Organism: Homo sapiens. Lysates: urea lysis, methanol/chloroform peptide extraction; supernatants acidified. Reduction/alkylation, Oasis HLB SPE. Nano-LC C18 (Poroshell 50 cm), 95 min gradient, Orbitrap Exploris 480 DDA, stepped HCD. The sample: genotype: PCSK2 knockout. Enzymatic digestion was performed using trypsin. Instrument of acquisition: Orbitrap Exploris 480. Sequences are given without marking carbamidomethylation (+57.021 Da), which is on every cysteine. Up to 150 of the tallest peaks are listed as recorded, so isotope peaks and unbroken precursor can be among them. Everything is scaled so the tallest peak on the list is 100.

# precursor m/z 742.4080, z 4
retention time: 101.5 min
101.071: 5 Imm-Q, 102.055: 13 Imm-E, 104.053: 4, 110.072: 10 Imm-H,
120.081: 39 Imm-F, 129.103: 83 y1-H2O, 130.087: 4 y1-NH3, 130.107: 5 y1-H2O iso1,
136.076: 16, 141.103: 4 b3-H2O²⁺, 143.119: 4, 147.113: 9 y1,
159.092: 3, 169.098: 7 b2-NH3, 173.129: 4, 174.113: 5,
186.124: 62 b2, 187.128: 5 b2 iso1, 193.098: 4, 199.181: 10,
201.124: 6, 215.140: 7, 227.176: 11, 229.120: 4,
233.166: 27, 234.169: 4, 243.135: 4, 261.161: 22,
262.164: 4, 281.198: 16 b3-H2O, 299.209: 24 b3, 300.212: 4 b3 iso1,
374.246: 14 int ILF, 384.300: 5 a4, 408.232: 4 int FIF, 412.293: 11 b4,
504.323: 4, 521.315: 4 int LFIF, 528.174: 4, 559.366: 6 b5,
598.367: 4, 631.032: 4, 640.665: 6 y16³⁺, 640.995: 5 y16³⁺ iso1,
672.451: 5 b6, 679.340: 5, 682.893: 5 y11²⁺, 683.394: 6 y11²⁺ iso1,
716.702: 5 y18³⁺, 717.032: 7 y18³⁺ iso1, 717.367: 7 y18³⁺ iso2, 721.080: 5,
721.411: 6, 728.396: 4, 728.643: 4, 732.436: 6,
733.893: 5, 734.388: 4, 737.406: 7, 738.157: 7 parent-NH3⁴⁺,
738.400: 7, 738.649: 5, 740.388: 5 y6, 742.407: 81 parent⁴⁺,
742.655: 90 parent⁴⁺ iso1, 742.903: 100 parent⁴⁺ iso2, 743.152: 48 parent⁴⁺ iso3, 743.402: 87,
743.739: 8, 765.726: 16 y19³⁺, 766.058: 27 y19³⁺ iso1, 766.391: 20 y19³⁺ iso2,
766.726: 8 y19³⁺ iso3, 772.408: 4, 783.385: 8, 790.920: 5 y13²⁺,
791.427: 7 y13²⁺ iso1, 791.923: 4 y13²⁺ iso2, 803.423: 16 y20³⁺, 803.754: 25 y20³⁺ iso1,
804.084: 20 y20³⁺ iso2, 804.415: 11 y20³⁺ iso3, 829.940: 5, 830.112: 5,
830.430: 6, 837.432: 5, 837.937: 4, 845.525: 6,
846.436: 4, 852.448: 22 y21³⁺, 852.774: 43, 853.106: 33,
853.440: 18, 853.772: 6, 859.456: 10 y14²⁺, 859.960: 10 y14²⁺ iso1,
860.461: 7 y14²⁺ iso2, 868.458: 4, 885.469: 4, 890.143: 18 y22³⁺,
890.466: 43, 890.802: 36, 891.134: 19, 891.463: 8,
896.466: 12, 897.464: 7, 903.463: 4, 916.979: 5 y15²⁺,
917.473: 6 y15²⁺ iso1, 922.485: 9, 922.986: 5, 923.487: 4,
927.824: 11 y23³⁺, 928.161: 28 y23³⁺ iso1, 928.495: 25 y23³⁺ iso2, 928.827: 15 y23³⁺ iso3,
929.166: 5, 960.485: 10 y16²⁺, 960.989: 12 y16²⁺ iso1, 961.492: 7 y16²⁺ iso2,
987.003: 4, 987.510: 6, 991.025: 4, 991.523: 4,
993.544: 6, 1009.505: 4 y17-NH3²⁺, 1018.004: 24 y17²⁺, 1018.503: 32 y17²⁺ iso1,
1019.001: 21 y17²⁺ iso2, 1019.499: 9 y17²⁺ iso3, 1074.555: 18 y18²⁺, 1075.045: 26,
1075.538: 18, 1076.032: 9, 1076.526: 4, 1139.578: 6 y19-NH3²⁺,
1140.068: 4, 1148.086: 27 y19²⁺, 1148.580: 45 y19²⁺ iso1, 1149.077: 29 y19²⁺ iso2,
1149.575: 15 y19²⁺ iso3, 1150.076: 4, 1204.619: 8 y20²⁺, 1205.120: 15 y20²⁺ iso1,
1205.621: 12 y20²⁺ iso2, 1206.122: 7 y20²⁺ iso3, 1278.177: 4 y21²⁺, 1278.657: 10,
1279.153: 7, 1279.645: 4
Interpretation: GKILFIFIDSDHTDNQRILEFFGLK [very strong, 99%]
Modifications: none
Precursor mass error: +11.0 ppm
Matched intensity: 65%
Cleavages seen: 14 of 24
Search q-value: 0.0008
Protein: Protein disulfide-isomerase (P4HB, P07237)
Protein positions: 284-308
Taxon: Homo sapiens
Order not fixed by the main ion series: G1-K2, T13-D14, N15-L19, E20-L24